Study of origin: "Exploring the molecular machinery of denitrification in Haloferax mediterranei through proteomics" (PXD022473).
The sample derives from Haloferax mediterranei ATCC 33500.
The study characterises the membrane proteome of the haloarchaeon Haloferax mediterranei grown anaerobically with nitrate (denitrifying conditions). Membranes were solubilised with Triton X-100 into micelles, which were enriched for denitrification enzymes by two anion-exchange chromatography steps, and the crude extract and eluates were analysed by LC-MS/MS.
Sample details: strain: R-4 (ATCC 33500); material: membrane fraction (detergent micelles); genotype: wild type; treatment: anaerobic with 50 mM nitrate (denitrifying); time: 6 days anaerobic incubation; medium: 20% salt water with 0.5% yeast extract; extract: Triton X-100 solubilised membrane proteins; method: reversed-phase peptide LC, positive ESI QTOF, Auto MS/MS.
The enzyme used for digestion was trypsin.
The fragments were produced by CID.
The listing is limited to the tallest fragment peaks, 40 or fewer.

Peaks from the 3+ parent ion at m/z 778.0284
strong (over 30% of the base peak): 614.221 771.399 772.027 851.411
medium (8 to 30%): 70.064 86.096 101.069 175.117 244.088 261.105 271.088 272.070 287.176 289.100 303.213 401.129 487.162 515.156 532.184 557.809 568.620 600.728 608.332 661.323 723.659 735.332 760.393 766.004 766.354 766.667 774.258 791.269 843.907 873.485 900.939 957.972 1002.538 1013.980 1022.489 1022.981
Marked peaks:
175.117 y1
303.213 y2
661.323 y5
760.393 y6
873.485 y7
557.809 y9²⁺
608.332 y10²⁺
771.399 y13²⁺
851.411 y14²⁺
900.939 y15²⁺
957.972 y16²⁺
1022.489 y17²⁺
289.100 b2
532.184 b4
791.269 b6
1013.980 y17-NH3²⁺
271.088 b2-H2O
272.070 b2-NH3
515.156 b4-NH3
614.221 b5-NH3
774.258 b6-NH3
261.105 a2
772.027 p-H2O³⁺
487.162 C[Carbamidomethyl]PND internal
70.064 immonium P
86.096 immonium L/I
Sequences that fit:
1) QC[Carbamidomethyl]ENVC[Carbamidomethyl]PNDTIQIVQDDKR, high
Calculated mass: 2331.0583 Da | Precursor error: +2.2 ppm | Share of listed intensity explained: 78% | Backbone bonds with an ion: 12 of 18 | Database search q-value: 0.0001 | Source protein: (4Fe-4S)-binding protein (nuoI, I3R388) | Position in protein: 52-70 | Organism: Haloferax mediterranei | Neutral mass: 2331.063 Da